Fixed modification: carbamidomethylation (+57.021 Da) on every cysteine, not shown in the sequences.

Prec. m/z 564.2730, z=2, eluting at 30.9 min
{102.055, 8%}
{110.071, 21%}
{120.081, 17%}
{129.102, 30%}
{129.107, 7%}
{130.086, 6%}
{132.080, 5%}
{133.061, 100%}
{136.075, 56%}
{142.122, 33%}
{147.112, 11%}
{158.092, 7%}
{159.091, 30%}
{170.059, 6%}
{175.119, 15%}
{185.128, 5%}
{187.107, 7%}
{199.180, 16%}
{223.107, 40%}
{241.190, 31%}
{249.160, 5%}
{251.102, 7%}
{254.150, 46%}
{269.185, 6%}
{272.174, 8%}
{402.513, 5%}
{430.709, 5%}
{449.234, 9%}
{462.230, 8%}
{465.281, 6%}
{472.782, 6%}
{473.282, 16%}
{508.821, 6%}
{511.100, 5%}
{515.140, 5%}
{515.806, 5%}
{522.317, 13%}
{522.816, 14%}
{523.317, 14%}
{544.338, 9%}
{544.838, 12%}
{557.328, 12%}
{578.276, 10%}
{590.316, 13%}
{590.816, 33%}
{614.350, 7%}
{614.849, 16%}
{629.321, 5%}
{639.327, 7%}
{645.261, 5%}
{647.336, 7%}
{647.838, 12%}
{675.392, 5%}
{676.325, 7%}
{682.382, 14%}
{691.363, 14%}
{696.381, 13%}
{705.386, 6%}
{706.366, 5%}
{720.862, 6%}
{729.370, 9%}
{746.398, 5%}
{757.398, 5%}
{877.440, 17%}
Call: SYWIENSTK (very strong, 99%)
Modifications: none
Mass error: +1.7 ppm
Intensity explained: 27%
Backbone bonds with an ion: 5 of 8
Stretches of unproven order: S1-Y2, N6-T8
Assignments:
102.055 → immonium E
129.102 → y1-H2O
130.086 → y1-NH3
136.075 → immonium Y
147.112 → y1
159.091 → immonium W
223.107 → a2
251.102 → b2
430.709 → y7-NH3++
449.234 → y4
578.276 → y5
691.363 → y6
877.440 → y7

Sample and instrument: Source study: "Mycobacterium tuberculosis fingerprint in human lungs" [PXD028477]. Species in the dataset: Homo sapiens and Mycobacterium tuberculosis H37Rv. The peptides come from proteins digested with trypsin. Recorded on Q Exactive HF-X.